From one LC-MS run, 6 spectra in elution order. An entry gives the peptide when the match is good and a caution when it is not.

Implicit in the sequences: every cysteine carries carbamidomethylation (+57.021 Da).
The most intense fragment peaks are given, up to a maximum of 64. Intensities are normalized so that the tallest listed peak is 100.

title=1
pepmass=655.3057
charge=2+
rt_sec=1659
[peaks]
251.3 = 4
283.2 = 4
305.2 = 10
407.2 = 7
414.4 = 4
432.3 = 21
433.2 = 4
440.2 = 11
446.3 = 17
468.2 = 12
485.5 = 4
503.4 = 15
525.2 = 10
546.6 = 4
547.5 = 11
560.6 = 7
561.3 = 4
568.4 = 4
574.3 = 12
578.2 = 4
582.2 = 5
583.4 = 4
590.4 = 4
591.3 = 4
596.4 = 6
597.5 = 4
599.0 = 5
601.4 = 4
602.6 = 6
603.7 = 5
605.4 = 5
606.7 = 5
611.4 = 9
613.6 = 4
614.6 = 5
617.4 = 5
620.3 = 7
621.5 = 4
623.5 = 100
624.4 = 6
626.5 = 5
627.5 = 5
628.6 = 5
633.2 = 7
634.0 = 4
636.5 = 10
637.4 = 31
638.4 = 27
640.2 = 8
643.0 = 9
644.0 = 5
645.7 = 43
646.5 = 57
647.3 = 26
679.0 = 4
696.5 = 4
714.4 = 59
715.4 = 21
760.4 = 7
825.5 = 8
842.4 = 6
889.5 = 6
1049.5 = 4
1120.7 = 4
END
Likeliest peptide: unidentified

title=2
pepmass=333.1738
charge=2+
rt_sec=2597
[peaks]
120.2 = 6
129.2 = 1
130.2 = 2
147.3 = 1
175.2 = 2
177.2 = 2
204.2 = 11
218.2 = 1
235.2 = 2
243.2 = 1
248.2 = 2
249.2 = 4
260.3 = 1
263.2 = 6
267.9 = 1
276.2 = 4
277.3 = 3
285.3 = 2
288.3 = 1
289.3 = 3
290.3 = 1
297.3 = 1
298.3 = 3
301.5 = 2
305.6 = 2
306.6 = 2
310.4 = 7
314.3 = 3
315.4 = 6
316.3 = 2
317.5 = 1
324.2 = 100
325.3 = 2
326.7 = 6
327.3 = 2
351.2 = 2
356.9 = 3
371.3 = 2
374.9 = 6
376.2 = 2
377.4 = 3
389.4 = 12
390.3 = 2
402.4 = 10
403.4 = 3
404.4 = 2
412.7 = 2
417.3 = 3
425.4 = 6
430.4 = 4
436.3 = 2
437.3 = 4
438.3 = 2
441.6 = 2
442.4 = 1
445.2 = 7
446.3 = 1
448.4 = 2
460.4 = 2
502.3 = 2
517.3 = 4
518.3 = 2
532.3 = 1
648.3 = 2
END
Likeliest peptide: no reliable match

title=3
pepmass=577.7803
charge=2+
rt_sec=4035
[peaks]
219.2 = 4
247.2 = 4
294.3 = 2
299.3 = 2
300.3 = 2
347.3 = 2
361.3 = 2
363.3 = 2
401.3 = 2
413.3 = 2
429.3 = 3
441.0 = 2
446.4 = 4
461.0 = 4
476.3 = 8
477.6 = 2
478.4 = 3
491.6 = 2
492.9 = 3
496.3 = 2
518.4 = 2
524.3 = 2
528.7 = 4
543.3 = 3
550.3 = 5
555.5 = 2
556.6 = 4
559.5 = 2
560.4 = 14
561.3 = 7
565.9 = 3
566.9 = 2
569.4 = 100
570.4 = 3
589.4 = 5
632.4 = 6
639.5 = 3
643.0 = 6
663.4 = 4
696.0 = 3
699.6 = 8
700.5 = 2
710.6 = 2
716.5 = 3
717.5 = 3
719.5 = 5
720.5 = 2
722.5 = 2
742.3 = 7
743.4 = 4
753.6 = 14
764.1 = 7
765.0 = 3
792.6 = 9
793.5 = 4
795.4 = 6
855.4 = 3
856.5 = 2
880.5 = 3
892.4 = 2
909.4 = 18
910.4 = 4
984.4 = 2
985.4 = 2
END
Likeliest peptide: AVEIYTDMGR (0.35)
Peak identities: 792.6 -> b7; 742.3 -> y6; 793.5 -> b7 isotope; 743.4 -> y6 isotope; 478.4 -> y4; 855.4 -> y7; 984.4 -> y8; 363.3 -> y3; 985.4 -> y8 isotope; 856.5 -> y7 isotope

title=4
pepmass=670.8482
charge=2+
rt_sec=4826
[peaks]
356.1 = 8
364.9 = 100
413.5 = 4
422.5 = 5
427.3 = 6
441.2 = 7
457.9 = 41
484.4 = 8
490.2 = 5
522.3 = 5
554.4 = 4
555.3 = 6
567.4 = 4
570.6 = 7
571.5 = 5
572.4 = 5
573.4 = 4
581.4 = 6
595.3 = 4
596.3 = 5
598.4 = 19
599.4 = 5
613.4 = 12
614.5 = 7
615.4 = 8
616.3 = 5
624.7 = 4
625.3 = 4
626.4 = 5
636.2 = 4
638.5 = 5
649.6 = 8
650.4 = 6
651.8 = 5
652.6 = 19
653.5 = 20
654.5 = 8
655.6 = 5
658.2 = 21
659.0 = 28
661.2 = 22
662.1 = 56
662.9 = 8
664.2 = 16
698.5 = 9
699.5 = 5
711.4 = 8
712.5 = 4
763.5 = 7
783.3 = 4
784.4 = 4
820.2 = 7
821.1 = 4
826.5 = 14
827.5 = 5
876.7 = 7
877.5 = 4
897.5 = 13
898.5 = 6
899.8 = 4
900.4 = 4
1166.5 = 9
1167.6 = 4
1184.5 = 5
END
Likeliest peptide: not identified

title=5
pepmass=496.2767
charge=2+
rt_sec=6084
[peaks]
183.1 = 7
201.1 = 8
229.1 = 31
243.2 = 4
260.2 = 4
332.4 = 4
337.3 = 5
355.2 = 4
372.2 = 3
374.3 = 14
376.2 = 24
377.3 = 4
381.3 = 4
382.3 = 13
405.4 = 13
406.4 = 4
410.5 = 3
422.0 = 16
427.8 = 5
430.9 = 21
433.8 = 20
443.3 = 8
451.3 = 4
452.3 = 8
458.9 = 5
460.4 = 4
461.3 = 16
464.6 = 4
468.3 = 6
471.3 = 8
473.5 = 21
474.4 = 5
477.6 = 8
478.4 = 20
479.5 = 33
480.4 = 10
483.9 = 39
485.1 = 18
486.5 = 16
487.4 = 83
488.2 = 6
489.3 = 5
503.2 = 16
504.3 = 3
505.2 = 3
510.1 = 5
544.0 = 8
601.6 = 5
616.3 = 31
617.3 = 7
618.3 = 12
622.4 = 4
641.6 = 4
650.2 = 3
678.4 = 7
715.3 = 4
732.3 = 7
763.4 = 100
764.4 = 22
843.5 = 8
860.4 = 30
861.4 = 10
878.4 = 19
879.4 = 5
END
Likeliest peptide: IDFLENKL (0.98)
Peak identities: 763.4 -> y6; 487.4 -> precursor-H2O++; 229.1 -> b2; 616.3 -> y5; 860.4 -> b7; 376.2 -> b3; 764.4 -> y6 isotope; 430.9 -> b7++ or y7-H2O++; 878.4 -> y7; 503.2 -> y4; 461.3 -> a4; 374.3 -> y3; 382.3 -> y6++; 618.3 -> b5; 201.1 -> a2; 471.3 -> b4-H2O; 843.5 -> b7-NH3; 732.3 -> b6; 617.3 -> y5 isotope; 489.3 -> b4; 879.4 -> y7 isotope; 715.3 -> b6-NH3; 377.3 -> b3 isotope; 260.2 -> y2; 504.3 -> y4 isotope

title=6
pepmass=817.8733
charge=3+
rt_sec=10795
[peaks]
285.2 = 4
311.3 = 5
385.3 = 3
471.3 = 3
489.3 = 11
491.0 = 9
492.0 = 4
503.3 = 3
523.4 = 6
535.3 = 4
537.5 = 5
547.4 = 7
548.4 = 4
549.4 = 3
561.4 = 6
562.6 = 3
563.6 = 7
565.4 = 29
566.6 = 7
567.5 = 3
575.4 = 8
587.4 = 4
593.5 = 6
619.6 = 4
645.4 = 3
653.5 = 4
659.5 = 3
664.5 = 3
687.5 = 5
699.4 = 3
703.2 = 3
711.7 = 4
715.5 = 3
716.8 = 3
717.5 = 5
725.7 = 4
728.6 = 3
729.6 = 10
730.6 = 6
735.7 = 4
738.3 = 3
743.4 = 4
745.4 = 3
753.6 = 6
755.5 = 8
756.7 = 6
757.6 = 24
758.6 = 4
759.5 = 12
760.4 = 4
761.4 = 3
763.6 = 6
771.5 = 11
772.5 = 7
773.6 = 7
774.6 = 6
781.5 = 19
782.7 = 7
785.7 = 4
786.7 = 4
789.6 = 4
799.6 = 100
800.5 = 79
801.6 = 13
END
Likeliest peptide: unidentified

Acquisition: In terms of species, the sample is from Magallana gigas. The sample: material: gill mitochondria; extract: phosphoprotein-enriched mitochondrial proteins. Digestion enzyme: trypsin. How were the ions fragmented? By CID. Low-resolution MS/MS; allow 0.5 m/z on fragment masses.